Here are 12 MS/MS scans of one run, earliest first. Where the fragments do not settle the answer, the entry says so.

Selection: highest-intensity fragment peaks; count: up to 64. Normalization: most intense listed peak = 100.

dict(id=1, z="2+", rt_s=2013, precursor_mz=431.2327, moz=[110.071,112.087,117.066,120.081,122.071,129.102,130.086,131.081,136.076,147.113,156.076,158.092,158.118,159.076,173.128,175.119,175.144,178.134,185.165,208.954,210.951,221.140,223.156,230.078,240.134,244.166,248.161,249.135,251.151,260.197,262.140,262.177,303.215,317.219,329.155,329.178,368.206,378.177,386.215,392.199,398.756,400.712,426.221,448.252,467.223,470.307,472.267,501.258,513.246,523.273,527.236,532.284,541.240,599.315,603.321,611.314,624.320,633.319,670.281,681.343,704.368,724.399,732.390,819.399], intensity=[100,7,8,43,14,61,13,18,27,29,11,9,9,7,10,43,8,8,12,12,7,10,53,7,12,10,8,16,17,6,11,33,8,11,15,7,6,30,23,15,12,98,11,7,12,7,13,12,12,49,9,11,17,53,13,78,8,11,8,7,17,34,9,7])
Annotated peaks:
ion	m/z
y1 +R	175.12
y4 +SSV	448.25
y5 +Y	611.31
y6 +I	724.40
b2 +HI	251.15
y1-NH3	158.09
a2	223.16
a3	386.22
H immonium	110.07
R-NH3 immonium	112.09
Y immonium	136.08
Candidate peptides:
#1 HIYSSVR (0.90)
Modifications: none

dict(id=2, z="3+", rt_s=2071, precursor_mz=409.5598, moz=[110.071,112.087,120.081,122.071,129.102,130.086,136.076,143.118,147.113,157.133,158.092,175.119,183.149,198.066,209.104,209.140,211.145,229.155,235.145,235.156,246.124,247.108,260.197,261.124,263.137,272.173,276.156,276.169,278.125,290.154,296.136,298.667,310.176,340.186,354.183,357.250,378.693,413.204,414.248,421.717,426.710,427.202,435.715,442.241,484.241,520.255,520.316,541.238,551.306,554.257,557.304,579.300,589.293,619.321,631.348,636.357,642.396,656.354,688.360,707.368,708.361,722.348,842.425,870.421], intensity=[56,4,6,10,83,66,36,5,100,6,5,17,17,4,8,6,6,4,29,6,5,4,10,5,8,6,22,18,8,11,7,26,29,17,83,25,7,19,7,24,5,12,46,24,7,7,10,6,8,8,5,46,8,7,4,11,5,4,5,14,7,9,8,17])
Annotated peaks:
ion	m/z
y1 +K	147.11
y2 +L	260.20
y3 +P	357.25
y4 +Y	520.32
b4	442.24
b5 +H	579.30
b5++	290.15
b6++ +Q	354.18
b7 +Y	870.42
b7++	435.72
b8++ +P	484.24
y1-H2O	129.10
y1-NH3	130.09
y5-NH3	631.35
b7-H2O++	426.71
b7-NH3++	427.20
a4	414.25
a5	551.31
a7	842.43
int PL-CO	183.15
int PL	211.15
int YP	261.12
H immonium	110.07
R-NH3 immonium	112.09
Y immonium	136.08
Candidate peptides:
#1 GRVEHQYPLK (0.99)
Modifications: none

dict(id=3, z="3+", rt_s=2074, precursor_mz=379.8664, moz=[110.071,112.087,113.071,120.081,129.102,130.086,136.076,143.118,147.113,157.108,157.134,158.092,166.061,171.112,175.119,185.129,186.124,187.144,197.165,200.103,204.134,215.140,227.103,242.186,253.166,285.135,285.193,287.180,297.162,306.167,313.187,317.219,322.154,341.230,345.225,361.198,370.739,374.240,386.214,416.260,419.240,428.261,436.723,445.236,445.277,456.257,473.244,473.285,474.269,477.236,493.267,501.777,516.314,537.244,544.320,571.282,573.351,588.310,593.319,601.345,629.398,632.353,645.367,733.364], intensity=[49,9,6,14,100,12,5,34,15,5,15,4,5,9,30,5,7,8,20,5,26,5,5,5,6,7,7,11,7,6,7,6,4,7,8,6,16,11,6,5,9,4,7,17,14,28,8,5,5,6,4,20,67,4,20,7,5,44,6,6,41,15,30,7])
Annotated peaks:
ion	m/z
y1 +R	175.12
y2 +M[Oxidation]	322.15
y4 +SQ	537.24
y7++ +RPY	477.24
b2 +AL	185.13
b3 +R	341.23
b5 +PY	601.35
y1-H2O	157.11
y1-NH3	158.09
y3-CH4SO	386.21
y4-CH4SO	473.24
y6-CH4SO	733.36
y7-CH4SO++	445.24
a2	157.13
a5	573.35
R-NH3 immonium	112.09
Y immonium	136.08
Candidate peptides:
#1 ALRPYSQM[Oxidation]R (0.90)
Modifications: oxidation on M8

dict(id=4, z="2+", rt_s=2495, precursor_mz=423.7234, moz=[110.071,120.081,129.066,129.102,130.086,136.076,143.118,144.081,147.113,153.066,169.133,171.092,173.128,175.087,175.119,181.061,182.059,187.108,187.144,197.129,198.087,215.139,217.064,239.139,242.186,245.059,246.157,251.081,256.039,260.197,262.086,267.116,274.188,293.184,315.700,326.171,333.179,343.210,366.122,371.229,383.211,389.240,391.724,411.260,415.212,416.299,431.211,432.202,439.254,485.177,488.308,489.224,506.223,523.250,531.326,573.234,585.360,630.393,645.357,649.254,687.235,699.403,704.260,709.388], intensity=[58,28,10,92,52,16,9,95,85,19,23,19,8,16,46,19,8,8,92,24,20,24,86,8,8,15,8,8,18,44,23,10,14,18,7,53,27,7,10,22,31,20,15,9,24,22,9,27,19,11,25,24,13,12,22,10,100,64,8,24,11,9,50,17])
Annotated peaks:
ion	m/z
y1 +K	147.11
y2 +L	260.20
y3 +E	389.24
y4 +V	488.31
y5 +P	585.36
y5++	293.18
y6 +N	699.40
b2 +M[Oxidation]N	262.09
y1-H2O	129.10
y1-NH3	130.09
y2-H2O	242.19
y3-H2O	371.23
b2-CH4SO	198.09
b2-NH3	245.06
b5-CH4SO	523.25
precursor-CH4SO++	391.72
precursor-NH3++	415.21
int PVE	326.17
int PVEL	439.25
Candidate peptides:
#1 M[Oxidation]NPVELK (0.99)
Modifications: oxidation on M1

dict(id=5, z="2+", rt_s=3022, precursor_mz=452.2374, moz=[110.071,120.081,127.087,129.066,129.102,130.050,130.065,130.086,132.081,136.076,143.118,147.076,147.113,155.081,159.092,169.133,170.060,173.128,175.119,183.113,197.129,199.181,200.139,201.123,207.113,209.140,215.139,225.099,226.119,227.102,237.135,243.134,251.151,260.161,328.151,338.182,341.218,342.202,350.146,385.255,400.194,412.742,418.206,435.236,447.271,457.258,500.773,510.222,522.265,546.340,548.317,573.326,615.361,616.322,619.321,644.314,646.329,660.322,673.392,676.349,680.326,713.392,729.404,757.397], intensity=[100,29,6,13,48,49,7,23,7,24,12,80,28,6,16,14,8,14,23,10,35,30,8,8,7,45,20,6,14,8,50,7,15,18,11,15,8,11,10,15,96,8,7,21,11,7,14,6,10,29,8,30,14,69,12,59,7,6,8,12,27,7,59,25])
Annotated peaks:
ion	m/z
y1 +Q	147.08
y2 +L	260.16
b3 +REN	400.19
b5 +PF	644.31
b6 +L	757.40
y1-H2O	129.07
y1-NH3	130.05
y2-NH3	243.13
a5	616.32
a6	729.40
F immonium	120.08
Candidate peptides:
#1 RENPFLQ (0.80)
Probably mixed in: IHSPIMGPSPYR, charge 3, m/z 452.24; its peaks: y1 175.12, b2 251.15, b3 338.18, b4 435.24, y4 522.27, b5 548.32, y5 619.32

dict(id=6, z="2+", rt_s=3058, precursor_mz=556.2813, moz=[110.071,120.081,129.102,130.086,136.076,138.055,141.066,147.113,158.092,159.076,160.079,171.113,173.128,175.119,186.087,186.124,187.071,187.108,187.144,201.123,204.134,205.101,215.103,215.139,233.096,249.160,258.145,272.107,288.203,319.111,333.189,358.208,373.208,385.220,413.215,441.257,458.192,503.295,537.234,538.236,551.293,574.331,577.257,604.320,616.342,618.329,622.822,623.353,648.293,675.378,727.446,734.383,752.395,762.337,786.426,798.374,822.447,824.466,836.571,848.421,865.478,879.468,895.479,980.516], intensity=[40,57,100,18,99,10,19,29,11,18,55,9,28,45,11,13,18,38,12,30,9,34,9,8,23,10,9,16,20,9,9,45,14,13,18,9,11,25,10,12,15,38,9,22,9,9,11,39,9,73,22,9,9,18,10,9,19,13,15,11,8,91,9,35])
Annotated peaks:
ion	m/z
y1 +R	175.12
y2 +I	288.20
y4 +SQ	503.30
y5 +A	574.33
y6 +T	675.38
y7 +F	822.45
y8 +G	879.47
y9 +T	980.52
b2 +MT	233.10
b5 +GFT	538.24
y1-NH3	158.09
b3-H2O	272.11
a2	205.10
F immonium	120.08
Candidate peptides:
#1 MTGFTASQIR (0.99)
Modifications: none

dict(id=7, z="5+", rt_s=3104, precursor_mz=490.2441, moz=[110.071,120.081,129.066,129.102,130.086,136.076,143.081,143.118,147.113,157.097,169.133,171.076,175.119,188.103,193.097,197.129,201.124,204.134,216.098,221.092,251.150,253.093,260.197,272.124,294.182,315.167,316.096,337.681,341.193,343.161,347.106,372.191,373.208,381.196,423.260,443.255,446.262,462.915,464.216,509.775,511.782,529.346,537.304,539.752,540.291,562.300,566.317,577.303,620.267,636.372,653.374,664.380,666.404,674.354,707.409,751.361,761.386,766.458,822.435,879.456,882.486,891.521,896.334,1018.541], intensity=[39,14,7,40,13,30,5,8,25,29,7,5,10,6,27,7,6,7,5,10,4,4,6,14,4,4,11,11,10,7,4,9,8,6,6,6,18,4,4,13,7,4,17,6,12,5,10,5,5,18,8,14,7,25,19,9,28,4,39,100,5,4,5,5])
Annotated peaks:
ion	m/z
y1 +K	147.11
y2 +G	204.13
y3 +H	341.19
y5 +AQ	540.29
y6 +L	653.37
y7 +L	766.46
y9 +HD	1018.54
y9++	509.78
y10++ +I	566.32
y12++ +PV	664.38
y12+++	443.26
b2 +NT	216.10
y1-H2O	129.10
y1-NH3	130.09
a2	188.10
int PVIHD	562.30
H immonium	110.07
Y immonium	136.08
Candidate peptides:
#1 NTTYHQM[Oxidation]NNPVIHDLLAQHGK (0.99)
Modifications: oxidation on M7

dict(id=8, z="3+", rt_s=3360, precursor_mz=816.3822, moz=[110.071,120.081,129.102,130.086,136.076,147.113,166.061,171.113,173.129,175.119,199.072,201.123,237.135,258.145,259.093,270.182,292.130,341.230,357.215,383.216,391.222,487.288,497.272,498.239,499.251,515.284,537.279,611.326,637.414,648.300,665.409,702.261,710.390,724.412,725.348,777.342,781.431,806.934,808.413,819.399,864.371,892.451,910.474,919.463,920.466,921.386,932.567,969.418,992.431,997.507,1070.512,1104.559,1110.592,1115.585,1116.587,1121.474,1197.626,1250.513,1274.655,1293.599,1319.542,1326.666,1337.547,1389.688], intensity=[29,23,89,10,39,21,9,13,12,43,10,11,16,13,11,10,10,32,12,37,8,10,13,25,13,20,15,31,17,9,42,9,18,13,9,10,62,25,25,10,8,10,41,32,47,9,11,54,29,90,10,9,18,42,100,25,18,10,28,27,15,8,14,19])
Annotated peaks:
ion	m/z
y1 +R	175.12
y3 +HA	383.22
y4 +D	498.24
y5 +I	611.33
y6 +L	724.41
y7 +G	781.43
y7++	391.22
y8 +E	910.47
y9 +S	997.51
y10 +L	1110.59
y11 +S	1197.63
y12 +E	1326.67
b5	648.30
b6 +E	777.34
b7 +S	864.37
b8 +G	921.39
b9 +A	992.43
b10 +E	1121.47
b11 +E	1250.51
b12 +S	1337.55
b2-H2O++	120.08
b12-H2O	1319.54
H immonium	110.07
Candidate peptides:
#1 KQDFEESGAEESLSEGLIDHAR (0.99)
Modifications: none

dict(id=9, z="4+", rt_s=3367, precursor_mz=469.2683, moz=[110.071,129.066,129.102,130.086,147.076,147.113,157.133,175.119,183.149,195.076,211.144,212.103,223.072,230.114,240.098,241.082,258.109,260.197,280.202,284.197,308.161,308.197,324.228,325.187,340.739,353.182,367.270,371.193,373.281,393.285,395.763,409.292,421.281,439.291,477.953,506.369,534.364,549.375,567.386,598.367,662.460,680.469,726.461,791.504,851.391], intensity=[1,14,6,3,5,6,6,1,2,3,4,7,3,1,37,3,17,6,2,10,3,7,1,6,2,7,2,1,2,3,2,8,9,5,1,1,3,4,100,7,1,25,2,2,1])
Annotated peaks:
ion	m/z
y1 +R	175.12
y5	598.37
y6 +K	726.46
y12+++	477.95
a2	157.13
H immonium	110.07
Candidate peptides:
#1 AIEEHIENVIKPNLVR (0.90)
Modifications: none
Probably mixed in: EQLPPIIK, charge 2, m/z 469.29; its peaks: y1 147.11, b2 258.11, y2 260.20, b3 371.19, y3 373.28, y5 567.39, y6 680.47

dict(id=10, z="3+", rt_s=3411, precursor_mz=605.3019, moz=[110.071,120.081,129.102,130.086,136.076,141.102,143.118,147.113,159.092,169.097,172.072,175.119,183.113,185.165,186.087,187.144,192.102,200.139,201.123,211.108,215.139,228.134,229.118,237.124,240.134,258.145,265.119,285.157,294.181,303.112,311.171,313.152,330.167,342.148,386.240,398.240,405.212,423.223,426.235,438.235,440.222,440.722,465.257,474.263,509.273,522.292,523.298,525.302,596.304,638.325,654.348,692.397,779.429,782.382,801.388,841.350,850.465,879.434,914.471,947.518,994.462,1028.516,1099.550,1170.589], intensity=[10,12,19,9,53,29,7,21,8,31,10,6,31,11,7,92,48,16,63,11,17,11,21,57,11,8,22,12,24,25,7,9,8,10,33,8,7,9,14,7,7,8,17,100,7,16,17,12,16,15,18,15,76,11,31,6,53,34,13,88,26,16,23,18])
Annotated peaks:
ion	m/z
y1 +K	147.11
y4 +PAA	386.24
y5 +H	523.30
y6 +D	638.33
y7 +Y	801.39
y8 +L	914.47
y9 +N	1028.52
y10 +A	1099.55
y11 +A	1170.59
b2 +EV	229.12
y1-H2O	129.10
y1-NH3	130.09
y2-H2O	200.14
b2-H2O	211.11
b3-H2O	342.15
a2	201.12
int PAA	240.13
int GNL	285.16
int MGN	303.11
H immonium	110.07
Y immonium	136.08
Candidate peptides:
#1 EVMGNLAANLYDHPAAK (0.99)
Modifications: none
Probably mixed in: TIDPWSAYQK, charge 2, m/z 604.80; its peaks: b2 215.14, b3 330.17, y3 438.24, y4 509.27, y5 596.30, y6 782.38, y7 879.43, y8 994.46

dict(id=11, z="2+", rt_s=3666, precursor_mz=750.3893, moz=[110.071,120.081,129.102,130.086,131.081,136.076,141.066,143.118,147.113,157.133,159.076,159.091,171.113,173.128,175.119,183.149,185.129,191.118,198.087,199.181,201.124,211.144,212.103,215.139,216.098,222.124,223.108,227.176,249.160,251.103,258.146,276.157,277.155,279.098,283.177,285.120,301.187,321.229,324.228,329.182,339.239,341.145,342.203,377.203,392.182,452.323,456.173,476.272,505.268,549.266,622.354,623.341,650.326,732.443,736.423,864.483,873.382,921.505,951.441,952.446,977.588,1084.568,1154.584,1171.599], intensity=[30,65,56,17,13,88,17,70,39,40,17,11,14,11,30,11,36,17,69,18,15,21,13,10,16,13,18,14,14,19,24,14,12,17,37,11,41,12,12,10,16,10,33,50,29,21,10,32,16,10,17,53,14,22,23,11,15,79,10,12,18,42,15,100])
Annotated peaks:
ion	m/z
y1 +K	147.11
y2 +E	276.16
y3 +T	377.20
y4 +V	476.27
y5 +F	623.34
y6 +I	736.42
y7 +Q	864.48
y8 +G	921.51
y9 +Y	1084.57
y10 +S	1171.60
b2 +GT	159.08
b3 +G	216.10
b4 +I	329.18
y1-H2O	129.10
y1-NH3	130.09
y2-H2O	258.15
y10-NH3	1154.58
b2-H2O	141.07
b3-H2O	198.09
a2	131.08
a4	301.19
int GI-CO	143.12
int GI	171.11
int IS-CO	173.13
int IS	201.12
int SY-CO	223.11
int SY	251.10
F immonium	120.08
Y immonium	136.08
Candidate peptides:
#1 GTGISYGQIFVTEK (0.99)
Modifications: none

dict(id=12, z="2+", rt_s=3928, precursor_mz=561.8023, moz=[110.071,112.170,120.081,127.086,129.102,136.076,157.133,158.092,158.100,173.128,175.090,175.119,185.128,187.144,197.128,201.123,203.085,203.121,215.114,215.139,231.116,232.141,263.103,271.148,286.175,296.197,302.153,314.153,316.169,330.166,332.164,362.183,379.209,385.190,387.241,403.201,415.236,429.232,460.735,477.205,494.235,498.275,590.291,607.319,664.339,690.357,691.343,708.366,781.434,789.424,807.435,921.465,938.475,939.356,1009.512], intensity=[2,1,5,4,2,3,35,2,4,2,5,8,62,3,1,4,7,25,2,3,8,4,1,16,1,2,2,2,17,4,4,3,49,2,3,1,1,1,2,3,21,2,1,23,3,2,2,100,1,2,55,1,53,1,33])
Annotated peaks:
ion	m/z
y1 +R	175.12
y2 +G	232.14
y3 +F	379.21
y4 +D	494.24
y5 +L	607.32
y6 +T	708.37
y7 +V	807.44
y8 +M	938.48
y9 +A	1009.51
b2 +IA	185.13
b3 +M	316.17
b4 +V	415.24
y1-NH3	158.09
y2-NH3	215.11
y3-NH3	362.18
y4-NH3	477.21
y5-NH3	590.29
y6-H2O	690.36
y6-NH3	691.34
y7-H2O	789.42
y8-H2O++	460.74
b5-H2O	498.28
a2	157.13
a4	387.24
int VT-CO	173.13
int AM-CO	175.09
int TL-CO	187.14
int TL-H2O	197.13
int VT	201.12
int AM	203.09
int MV-CO	203.12
int TL	215.14
int MV	231.12
int DF	263.10
int AMV	302.15
int MVT-H2O	314.15
int TLD	330.17
int MVT	332.16
int AMVT	403.20
int VTLD	429.23
F immonium	120.08
Candidate peptides:
#1 IAMVTLDFGR (0.99)
Modifications: none

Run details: Proteins were subjected to digestion with trypsin. Setup: Orbitrap Exploris 480, HCD.